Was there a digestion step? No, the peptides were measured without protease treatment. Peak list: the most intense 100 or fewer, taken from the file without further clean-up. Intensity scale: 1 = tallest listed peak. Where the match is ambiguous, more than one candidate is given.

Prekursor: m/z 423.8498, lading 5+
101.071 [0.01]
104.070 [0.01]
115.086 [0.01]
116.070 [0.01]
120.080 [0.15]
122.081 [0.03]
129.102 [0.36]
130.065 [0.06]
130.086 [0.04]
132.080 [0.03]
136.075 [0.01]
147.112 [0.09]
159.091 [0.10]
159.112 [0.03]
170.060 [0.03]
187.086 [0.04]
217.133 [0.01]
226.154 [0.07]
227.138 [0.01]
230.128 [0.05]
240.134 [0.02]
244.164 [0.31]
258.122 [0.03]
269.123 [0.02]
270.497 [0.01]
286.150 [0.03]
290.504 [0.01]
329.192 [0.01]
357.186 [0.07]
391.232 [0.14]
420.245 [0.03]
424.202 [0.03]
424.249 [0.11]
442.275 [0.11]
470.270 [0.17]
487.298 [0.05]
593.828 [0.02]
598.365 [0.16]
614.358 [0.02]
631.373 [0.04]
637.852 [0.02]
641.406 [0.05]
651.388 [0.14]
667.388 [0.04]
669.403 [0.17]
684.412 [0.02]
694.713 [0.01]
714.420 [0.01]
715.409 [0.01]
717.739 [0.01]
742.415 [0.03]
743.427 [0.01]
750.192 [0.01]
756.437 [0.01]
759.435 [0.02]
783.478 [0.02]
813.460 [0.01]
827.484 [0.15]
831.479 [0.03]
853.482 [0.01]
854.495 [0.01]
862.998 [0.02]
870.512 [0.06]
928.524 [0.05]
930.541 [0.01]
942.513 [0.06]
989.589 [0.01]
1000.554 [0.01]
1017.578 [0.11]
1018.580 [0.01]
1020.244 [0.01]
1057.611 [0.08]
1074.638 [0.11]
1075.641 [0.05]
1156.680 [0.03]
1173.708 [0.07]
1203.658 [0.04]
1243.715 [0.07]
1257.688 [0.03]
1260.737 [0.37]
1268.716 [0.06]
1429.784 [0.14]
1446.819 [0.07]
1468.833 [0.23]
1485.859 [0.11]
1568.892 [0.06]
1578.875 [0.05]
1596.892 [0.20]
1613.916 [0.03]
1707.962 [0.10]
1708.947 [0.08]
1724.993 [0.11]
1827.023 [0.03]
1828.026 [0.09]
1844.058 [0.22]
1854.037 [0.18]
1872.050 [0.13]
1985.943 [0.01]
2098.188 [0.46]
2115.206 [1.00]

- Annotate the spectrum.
  147.112: y1 +K | 244.164: y2 +P | 391.232: y3 +F | 1074.638: y9 | 1173.708: y10 +V | 1260.737: y11 +S | 1446.819: y12 +W | 759.435: y13(2+) +A | 286.150: b2 +ER | 357.186: b3 +A | 470.270: b4 +L | 598.365: b5 +K | 669.403: b6 +A | 942.513: b8 +WS | 1268.716: b11 +VAR | 1468.833: b13 +LS | 1596.892: b14 +Q | 1724.993: b15 +K | 862.998: b15(2+) | 1872.050: b16 +F | 129.102: y1-H2O | 130.086: y1-NH3 | 226.154: y2-H2O | 227.138: y2-NH3 | 1057.611: y9-NH3 | 1156.680: y10-NH3 | 1243.715: y11-NH3 | 1429.784: y12-NH3 | 269.123: b2-NH3 | 651.388: b6-H2O | 1578.875: b14-H2O | 1707.962: b15-NH3 | 1854.037: b16-H2O | 329.192: a3 | 442.275: a4 | 641.406: a6 | 1568.892: a14 | 1844.058: a16 | 420.245: parent-H2O(5+) | 2115.206: parent | 230.128: internal-AW-CO | 258.122: internal-AW | 101.071: Q immonium | 120.080: F immonium | 159.091: W immonium | 1075.641: y9 13C

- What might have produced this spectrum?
  ERALKAWSVARLSQKFPK 98%